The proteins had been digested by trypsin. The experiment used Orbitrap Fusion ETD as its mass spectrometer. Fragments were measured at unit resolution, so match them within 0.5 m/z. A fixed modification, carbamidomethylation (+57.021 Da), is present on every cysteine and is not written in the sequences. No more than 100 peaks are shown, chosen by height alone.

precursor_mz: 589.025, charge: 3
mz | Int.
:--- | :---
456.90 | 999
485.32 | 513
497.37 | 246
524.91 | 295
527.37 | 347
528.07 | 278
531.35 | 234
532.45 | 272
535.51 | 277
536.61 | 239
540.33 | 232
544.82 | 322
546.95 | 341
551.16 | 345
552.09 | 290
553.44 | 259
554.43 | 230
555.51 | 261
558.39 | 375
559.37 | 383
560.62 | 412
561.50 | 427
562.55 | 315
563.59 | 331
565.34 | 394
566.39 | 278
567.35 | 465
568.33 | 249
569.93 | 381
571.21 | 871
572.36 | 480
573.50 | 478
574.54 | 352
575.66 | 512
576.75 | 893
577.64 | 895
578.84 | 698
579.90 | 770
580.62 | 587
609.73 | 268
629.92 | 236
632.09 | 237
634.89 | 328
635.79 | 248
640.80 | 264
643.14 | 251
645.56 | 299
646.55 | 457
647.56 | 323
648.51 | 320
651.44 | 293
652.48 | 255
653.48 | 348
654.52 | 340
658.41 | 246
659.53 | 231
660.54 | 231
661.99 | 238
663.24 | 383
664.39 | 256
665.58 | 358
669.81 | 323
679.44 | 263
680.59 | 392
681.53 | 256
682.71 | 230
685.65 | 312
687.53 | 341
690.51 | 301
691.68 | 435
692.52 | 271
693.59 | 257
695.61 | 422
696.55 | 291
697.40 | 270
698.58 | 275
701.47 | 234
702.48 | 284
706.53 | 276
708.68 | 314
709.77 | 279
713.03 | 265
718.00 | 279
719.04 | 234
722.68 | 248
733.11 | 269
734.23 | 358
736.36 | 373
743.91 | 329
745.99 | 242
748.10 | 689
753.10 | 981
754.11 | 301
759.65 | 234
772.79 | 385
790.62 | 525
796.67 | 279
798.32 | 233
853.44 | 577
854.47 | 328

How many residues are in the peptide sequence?
16 residues in total.

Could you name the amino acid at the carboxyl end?
It is arginine (R).

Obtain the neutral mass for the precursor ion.
The value is 1764.053 Da, the product of (m/z − 1.00728) and 3.

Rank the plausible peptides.
GNVLLEKVPEIVSVLR (high, 99%)

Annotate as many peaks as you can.
m/z 456.90: y8++
m/z 634.89: y11++
m/z 691.68: y12++
m/z 748.10: y13++
m/z 497.37: b5
m/z 853.44: b8
m/z 540.33: b10++
m/z 646.55: b12++
m/z 854.47: b8 isotope

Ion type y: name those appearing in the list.
y8, y11, y12 and y13.

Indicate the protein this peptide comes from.
Maestro heat-like repeat-containing protein family member 1 (Mroh1, E0CZ22), residues 1084 to 1099.